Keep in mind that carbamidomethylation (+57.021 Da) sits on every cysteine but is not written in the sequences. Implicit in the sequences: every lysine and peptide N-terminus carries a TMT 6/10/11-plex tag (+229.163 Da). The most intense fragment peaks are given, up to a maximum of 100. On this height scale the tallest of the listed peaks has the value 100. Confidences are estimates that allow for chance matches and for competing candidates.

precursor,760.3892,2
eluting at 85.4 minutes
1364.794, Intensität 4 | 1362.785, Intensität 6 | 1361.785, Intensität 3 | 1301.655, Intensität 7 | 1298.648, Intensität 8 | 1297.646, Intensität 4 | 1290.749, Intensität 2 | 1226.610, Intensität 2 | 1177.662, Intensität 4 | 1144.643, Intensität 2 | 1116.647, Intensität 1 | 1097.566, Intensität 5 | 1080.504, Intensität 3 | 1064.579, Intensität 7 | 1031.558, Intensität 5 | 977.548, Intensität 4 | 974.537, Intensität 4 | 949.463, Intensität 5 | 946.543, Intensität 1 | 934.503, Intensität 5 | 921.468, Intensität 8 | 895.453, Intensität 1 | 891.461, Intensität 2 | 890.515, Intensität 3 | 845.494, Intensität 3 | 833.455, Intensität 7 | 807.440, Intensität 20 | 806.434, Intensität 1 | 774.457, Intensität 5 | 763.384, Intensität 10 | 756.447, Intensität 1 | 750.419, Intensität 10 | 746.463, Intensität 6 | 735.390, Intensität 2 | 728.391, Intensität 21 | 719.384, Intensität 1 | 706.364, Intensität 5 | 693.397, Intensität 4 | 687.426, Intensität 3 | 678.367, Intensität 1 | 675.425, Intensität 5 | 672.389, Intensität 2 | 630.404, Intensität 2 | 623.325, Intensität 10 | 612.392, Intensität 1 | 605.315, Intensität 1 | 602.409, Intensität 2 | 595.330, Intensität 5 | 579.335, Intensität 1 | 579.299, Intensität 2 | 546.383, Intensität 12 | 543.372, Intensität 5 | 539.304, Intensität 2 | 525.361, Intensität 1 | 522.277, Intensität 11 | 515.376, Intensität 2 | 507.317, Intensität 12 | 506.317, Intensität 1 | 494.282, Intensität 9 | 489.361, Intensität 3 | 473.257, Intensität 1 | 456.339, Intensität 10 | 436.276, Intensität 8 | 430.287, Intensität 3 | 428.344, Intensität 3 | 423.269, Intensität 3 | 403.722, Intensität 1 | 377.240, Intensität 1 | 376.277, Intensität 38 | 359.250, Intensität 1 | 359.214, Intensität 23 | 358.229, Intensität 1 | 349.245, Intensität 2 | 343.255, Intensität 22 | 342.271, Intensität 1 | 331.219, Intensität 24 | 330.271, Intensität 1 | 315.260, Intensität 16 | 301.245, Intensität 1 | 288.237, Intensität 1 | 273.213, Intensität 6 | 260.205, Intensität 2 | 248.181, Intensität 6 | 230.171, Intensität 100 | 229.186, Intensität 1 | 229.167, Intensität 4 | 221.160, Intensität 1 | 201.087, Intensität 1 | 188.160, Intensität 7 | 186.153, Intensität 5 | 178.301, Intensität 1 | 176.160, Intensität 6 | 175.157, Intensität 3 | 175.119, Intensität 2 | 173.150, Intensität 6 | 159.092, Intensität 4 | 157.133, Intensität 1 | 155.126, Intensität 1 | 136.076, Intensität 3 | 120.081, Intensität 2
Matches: {"EYTM[+15.9949]GWMK": 0.99}
Monoisotopic mass: 1518.7617 Da
Cleavages seen: 7 of 7
Protein: NAD-dependent protein deacetylase sirtuin-2 (Sirt2, Q8VDQ8)
Position in protein: 203-210
Organism: Mus musculus
Order taken from the database: none
Fragment ions: y(1) at 376.277, y(2) at 507.317, y(3) at 693.397, y(4) at 750.419, b(1) at 359.214, b(2) at 522.277, b(3) at 623.325, y(1)-NH3 at 359.250, y(5)-CH4SO at 833.455, y(6)-CH4SO at 934.503, y(7)-CH4SO at 1097.566, b(3)-H2O at 605.315, b(4)-CH4SO at 706.364, b(5)-CH4SO at 763.384, b(6)-CH4SO at 949.463, b(7)-CH4SO at 1080.504, a(1) at 331.219, a(2) at 494.282, a(3) at 595.330, prec-CH4SO++ at 728.391, immonium Y at 136.076, immonium W at 159.092, whole tag at 230.171
Likely interfering peptide: LLSSGSAEGLK (2+, m/z 760.46): b(2) at 456.339, y(2) at 489.361, b(3) at 543.372, y(3) at 546.383, b(4) at 630.404, y(4) at 675.425, b(5) at 687.426, y(5) at 746.463, b(6) at 774.457, b(7) at 845.494, y(7) at 890.515, b(8) at 974.537, y(8) at 977.548, b(9) at 1031.558, y(9) at 1064.579, b(10) at 1144.643, y(10) at 1177.662

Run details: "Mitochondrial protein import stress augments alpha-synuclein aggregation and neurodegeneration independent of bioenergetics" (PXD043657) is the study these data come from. organism=Mus musculus. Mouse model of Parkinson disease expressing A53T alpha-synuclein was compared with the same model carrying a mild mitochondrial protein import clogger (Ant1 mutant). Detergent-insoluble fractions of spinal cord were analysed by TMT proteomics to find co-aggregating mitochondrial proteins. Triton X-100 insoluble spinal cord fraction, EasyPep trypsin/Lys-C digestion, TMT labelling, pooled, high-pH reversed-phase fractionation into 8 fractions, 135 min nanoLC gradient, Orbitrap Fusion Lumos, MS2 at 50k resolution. Sample details: material: spinal cord, Triton X-100 insoluble fraction; extract: 0.5% Triton X-100 insoluble fraction. The protein sample was treated with trypsin for digestion. Instrument: Orbitrap Fusion Lumos.